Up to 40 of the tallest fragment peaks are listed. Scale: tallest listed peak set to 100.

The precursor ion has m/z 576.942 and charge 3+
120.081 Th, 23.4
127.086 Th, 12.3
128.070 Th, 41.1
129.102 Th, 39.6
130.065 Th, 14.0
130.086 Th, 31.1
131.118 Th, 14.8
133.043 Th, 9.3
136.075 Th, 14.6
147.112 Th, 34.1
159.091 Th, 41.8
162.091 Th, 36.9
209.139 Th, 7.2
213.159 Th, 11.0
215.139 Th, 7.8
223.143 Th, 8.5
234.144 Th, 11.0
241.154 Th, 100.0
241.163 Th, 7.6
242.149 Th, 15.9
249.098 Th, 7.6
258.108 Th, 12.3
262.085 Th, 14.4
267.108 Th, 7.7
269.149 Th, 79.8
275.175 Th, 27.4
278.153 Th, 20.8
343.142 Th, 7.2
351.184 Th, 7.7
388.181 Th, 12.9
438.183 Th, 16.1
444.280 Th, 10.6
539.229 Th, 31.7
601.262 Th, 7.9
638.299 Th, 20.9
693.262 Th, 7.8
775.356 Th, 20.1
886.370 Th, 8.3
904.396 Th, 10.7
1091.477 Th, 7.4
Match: (+26.02)-IELQEWEHVTC(+57.02)MK - good
Modifications: an acetaldehyde adduct on the N-terminus and carbamidomethylation on C11; Calculated monoisotopic mass: 1727.8011 Da; Bonds covered: 8 of 12; From protein: Cleavage and polyadenylation specificity factor subunit 1 (CPSF1, Q10570); Residues: 1092-1104; Precursor neutral mass: 1727.804 Da
Annotation: 147.112 (y1), 278.153 (y2), 438.183 (y3), 539.229 (y4), 638.299 (y5), 775.356 (y6), 388.181 (y6²⁺), 904.396 (y7), 269.149 (b2), 129.102 (y1-H2O), 130.086 (y1-NH3), 601.262 (y9-H2O²⁺), 241.154 (a2), 242.149 (LQ internal), 249.098 (EH-H2O internal), 258.108 (QE internal), 262.085 (TC(+57.02) internal), 267.108 (EH internal), 133.043 (imm. C(cam)), 159.091 (imm. W)

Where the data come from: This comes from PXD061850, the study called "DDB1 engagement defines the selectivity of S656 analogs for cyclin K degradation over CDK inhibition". The sample was prepared from Homo sapiens. The sample: strain: OCI-AML5; material: cells. Cleaved with trypsin. Instrument used: Q Exactive HF. Fragmentation used: HCD.